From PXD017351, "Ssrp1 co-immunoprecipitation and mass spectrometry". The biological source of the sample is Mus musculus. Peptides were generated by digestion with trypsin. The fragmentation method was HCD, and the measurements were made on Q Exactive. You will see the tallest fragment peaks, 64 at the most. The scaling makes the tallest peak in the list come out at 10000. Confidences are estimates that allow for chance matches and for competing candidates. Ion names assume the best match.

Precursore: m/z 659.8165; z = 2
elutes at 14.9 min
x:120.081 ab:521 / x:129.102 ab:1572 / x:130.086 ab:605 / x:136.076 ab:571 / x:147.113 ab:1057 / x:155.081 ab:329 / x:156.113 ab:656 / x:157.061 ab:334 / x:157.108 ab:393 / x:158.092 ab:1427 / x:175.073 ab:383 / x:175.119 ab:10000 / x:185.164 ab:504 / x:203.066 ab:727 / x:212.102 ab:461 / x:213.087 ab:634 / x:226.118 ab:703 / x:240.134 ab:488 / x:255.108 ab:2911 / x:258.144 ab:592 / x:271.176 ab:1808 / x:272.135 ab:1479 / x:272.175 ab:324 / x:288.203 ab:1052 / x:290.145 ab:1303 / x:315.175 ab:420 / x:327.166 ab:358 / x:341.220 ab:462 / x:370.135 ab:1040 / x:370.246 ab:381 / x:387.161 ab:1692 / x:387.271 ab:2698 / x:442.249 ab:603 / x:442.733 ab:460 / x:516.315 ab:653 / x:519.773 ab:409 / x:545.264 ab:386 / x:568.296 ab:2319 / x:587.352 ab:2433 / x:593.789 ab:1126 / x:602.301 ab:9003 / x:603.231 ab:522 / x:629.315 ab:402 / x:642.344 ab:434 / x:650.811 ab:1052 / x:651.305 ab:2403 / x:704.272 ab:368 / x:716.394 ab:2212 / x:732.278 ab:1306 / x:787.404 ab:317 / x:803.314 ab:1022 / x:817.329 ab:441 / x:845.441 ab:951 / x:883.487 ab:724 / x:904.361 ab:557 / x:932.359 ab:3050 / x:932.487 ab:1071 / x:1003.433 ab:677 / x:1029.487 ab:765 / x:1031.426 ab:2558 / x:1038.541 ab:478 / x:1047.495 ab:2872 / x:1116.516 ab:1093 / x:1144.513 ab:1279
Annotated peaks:
175.119  y1+ +R
288.203  y2+ +I
387.271  y3+ +V
516.315  y4+ +E
587.352  y5+ +A
716.394  y6+ +E
845.441  y7+ +E
1047.495  y9+ +DS
602.301  y10++ +R
272.135  b2+ +DR
387.161  b3+ +D
603.231  b5+ +SE
732.278  b6+ +E
803.314  b7+ +A
932.359  b8+ +E
1031.426  b9+ +V
1144.513  b10+ +I
157.108  y1-H2O+
158.092  y1-NH3+
271.176  y2-NH3+
370.246  y3-NH3+
1029.487  y9-H2O+
593.789  y10-NH3++
255.108  b2-NH3+
370.135  b3-NH3+
904.361  a8+
1003.433  a9+
1116.516  a10+
650.811  p-H2O++
651.305  p-NH3++
175.073  int(DS-CO)
203.066  int(DS)
Putative IDs:
1) DRDSEEAEVIR | confident
Formula: C52H87N17O23 | Calculated mass: 1317.6161 Da | Precursor mass error: +1.8 ppm | Share of listed intensity explained: 75% | Bonds covered: 10 of 10 | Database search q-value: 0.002 | Protein: Poly [ADP-ribose] polymerase 1 (Parp1, P11103) | Measured neutral mass: 1317.618 Da | Cleavage: one end was not made by the enzyme